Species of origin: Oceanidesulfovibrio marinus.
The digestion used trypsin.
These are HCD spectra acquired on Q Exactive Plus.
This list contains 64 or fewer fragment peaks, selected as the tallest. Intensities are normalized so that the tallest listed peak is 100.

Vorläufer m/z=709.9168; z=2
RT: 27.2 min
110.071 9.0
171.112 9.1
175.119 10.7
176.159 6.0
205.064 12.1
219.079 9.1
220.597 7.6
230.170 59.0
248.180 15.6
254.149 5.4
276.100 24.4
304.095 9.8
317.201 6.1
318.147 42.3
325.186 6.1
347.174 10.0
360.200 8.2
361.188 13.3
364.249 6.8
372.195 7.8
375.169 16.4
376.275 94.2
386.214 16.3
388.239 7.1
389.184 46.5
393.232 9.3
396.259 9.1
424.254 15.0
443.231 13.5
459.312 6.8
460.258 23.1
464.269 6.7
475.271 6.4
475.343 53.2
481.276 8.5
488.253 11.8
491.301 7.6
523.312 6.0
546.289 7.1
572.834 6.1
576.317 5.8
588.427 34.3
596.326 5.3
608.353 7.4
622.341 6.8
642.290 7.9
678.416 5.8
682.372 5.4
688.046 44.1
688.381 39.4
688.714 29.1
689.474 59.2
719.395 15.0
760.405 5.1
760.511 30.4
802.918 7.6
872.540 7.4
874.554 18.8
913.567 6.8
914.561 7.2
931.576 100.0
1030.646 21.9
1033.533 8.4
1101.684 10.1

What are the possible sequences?
LGM[+15.9949]AVGNATLVK[+229.1629]
Confidence: 99%

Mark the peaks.
- y(7), 931.58
- y(1), 376.28
- y(4), 689.47
- cleaved tag, 230.17
- y(2), 475.34
- b(4), 389.18
- b(3), 318.15
- y(3), 588.43
- y(5), 760.51
- internal GM[+15.9949]A, 276.10
- a(5), 460.26
- y(8), 1030.65
- y(6), 874.55
- internal GM[+15.9949]AV, 375.17
- b(5)-CH4SO, 424.25
- a(4), 361.19
- internal GM[+15.9949], 205.06
- b(5), 488.25
- y(9), 1101.68
- internal M[+15.9949]A, 219.08
- b(2), 171.11
- b(6)-CH4SO, 481.28
- b(7)-NH3, 642.29
- y(7)-H2O, 913.57
- b(4)-CH4SO, 325.19
- b(3)-CH4SO, 254.15

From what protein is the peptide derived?
Aminotransferase (DQK91_06245, A0A6P1ZI72), residues 252 to 263.